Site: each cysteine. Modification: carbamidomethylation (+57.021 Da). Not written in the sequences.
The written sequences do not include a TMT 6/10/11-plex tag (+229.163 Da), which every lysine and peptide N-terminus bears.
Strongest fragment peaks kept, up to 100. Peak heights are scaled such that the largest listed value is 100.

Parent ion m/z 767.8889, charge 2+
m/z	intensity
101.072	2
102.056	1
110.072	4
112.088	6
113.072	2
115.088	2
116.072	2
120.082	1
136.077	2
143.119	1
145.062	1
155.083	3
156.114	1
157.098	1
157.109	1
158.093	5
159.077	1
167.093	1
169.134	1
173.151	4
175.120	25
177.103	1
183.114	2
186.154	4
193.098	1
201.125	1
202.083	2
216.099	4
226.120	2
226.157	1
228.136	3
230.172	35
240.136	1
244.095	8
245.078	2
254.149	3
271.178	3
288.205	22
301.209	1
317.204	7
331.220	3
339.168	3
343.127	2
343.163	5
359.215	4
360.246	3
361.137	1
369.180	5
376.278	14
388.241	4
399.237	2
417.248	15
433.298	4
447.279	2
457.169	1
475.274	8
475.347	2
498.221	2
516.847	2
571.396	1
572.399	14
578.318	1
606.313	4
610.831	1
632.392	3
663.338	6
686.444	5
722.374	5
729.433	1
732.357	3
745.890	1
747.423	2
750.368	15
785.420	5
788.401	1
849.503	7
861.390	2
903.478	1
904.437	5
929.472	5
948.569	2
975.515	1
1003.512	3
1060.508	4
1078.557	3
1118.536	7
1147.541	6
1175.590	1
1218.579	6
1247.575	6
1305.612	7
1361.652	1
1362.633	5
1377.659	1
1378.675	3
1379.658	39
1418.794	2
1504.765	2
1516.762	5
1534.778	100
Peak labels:
102.056  imm(E)
112.088  imm(R-NH3)
157.109  y1-H2O
158.093  y1-NH3
175.120  y1
230.172  intact tag
254.149  int PGV
271.178  y2-NH3
288.205  y2
317.204  b1
360.246  a2
369.180  int PGVD
388.241  b2
399.237  y3-H2O
417.248  y3
447.279  a3
475.274  b3
498.221  int PGVDE
578.318  a4
606.313  b4
663.338  b5
722.374  a6
732.357  b6-H2O
750.368  b6
785.420  y7
904.437  b8
929.472  y9
975.515  a9
1003.512  b9
1060.508  y10
1118.536  b10
1147.541  y11
1218.579  y12
1247.575  b11
1534.778  prec
Candidates, best first: {"SASMGSPGVDEIR": "99%"}
Theoretical neutral mass: 1533.7660 Da
Precursor mass error: -1.8 ppm
Matched intensity: 60%
Bonds covered: 11 of 12
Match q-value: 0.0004
Species: Cupriavidus necator

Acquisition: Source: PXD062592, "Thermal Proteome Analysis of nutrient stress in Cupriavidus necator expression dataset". Sample species: Cupriavidus necator H16. Recorded for this sample: strain: H16; material: cells. Digest: trypsin. Instrument | Q Exactive. The peak lists were processed by MaxQuant, which moves fragments of known charge to their 1+ m/z.